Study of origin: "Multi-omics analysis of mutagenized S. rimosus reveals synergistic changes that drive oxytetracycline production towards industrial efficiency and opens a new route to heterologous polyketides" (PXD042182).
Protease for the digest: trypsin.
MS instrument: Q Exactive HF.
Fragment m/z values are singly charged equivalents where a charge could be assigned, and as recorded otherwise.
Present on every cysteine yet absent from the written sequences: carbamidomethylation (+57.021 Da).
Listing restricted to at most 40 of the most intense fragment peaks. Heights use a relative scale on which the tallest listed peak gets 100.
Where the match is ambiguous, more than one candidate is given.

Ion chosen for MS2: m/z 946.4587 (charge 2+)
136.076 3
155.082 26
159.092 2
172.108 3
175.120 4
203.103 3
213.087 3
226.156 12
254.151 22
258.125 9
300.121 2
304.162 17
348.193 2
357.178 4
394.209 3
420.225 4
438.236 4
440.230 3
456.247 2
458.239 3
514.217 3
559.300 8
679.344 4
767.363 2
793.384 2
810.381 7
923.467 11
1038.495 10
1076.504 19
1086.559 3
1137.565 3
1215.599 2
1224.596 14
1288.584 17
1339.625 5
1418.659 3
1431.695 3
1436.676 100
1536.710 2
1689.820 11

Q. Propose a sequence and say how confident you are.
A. TTPGVPDSVDIMFLDER [99%]

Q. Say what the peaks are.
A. 155.08 internal PG; 175.12 y1; 203.10 b2; 213.09 internal PD; 254.15 internal PGV; 300.12 internal PDS; 304.16 y2; 357.18 b4; 438.24 b5-H2O; 456.25 b5; 514.22 internal PDSVD; 679.34 y5; 810.38 y6; 923.47 y7; 1038.50 y8; 1137.57 y9; 1224.60 y10; 1339.63 y11; 1418.66 y12-H2O; 1436.68 y12; 1689.82 y15

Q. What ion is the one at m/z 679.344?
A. At m/z 679.344: y5, corresponding to the last 5 residues (FLDER), charge 1+.